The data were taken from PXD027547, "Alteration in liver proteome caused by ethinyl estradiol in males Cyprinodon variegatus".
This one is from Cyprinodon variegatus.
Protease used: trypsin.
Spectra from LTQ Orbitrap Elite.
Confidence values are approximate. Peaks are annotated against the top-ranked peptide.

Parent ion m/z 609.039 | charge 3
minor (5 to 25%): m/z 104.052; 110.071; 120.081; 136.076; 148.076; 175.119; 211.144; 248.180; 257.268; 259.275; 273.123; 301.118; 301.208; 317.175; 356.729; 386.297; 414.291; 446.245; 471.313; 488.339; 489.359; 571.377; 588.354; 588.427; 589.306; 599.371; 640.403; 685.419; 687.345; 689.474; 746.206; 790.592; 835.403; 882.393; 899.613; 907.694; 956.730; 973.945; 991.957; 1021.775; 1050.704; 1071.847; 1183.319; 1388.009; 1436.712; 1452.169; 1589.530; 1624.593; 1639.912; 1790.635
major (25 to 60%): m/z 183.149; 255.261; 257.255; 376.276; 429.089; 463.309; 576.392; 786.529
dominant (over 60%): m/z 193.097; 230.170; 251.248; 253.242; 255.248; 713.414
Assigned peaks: 713.414 (b5), 230.170 (tag ion), 376.276 (y1), 599.371 (b4), 588.427 (y3), 489.359 (y2), 471.313 (b3), 685.419 (a5), 571.377 (a4), 301.208 (b1), 414.291 (b2), 386.297 (a2)
Best candidate: [+229.1629]-ALGQNPINAEVLK[+229.1629] - secure
Bond coverage: 8 of 12 | Neutral mass: 1824.095 Da | Order not shown by the fragments: P6-E10